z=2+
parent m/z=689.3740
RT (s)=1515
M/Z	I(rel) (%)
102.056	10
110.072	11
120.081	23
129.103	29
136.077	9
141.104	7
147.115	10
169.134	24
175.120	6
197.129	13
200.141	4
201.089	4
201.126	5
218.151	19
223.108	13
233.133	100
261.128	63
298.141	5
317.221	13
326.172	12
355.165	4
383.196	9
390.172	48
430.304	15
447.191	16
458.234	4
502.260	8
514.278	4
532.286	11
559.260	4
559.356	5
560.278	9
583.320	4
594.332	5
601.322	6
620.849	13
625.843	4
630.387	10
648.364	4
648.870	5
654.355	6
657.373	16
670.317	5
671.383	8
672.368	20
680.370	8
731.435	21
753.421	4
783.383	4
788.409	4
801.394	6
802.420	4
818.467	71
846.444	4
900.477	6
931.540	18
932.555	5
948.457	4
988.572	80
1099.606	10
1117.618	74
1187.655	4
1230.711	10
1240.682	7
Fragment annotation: 147.115 = y1 +K | 218.151 = y2 +A | 317.221 = y3 +V | 430.304 = y4 +L | 630.387 = y6 +AE | 731.435 = y7 +T | 818.467 = y8 +S | 988.572 = y10 +GL | 1117.618 = y11 +E | 1230.711 = y12 +L | 261.128 = b2 +M(ox)L | 390.172 = b3 +E | 447.191 = b4 +G | 560.278 = b5 +L | 129.103 = y1-H2O | 200.141 = y2-H2O | 201.126 = y2-NH3 | 1099.606 = y11-H2O | 197.129 = b2-CH4SO | 326.172 = b3-CH4SO | 383.196 = b4-CH4SO | 801.394 = b8-H2O | 233.133 = a2 | 532.286 = a5 | 657.373 = prec-CH4SO^2+ | 680.370 = prec-H2O^2+ | 201.089 = int. AE | 102.056 = E immonium
Match: M(ox)LEGLSTAELVAK
Conf.: 99%
Next best: none found
Mods: oxidation on M1
Calculated monoisotopic mass: 1376.7221 Da
Mass error: +8.2 ppm
Intensity explained: 72%
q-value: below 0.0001
Protein match: Acetylornithine aminotransferase (argD, A0A8S0W224)
Residues: 1-13
Taxon: Acididesulfobacillus acetoxydans
Observed mass: 1376.733 Da
Stretches of unproven order: A8-E9

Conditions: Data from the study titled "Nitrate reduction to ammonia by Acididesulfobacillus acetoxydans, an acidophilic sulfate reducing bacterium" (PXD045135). The sample analysed here came from Acididesulfobacillus acetoxydans. The sample: strain: DSM 29876; material: cells; medium: anoxic basal medium with glycerol and yeast extract; time: mid-exponential phase; treatment: sulfate as electron acceptor (20 mM sulfate). Digested with trypsin. Instrument: Orbitrap Exploris 480 (fragmentation by HCD).